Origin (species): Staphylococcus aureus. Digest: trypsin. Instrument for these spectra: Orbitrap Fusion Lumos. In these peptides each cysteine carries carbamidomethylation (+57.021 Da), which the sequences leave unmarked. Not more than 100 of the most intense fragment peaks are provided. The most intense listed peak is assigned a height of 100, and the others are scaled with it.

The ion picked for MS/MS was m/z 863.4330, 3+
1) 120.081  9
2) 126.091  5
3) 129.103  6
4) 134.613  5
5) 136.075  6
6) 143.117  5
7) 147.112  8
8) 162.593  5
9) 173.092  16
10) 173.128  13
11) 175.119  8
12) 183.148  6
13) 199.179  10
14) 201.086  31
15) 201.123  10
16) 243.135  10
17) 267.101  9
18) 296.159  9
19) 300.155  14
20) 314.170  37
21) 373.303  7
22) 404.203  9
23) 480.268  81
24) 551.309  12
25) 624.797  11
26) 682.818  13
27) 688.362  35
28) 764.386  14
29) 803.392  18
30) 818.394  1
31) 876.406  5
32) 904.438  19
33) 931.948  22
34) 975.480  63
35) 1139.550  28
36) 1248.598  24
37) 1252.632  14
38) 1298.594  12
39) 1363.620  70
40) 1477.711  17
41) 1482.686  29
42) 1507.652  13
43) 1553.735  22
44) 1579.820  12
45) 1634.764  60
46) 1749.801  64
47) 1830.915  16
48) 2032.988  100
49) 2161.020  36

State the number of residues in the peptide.
Length: 24 residues.

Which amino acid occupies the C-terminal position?
The residue is arginine (R).

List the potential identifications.
EALLEGLLDGTIDCIATDHAPHAR (confidence 99%)

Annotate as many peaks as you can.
{"y1": 175.119, "y4": 480.268, "y5": 551.309, "y6": 688.362, "y7": 803.392, "y8": 904.438, "y9": 975.480, "y11": 1248.598, "y11^2": 624.797, "y12": 1363.620, "y15": 1634.764, "y16": 1749.801, "y17^2": 931.948, "y19": 2032.988, "b2": 201.086, "b3": 314.170, "b3-H2O": 296.159, "b14-H2O": 1482.686, "a2": 173.092, "int LE": 243.135, "int LEG": 300.155}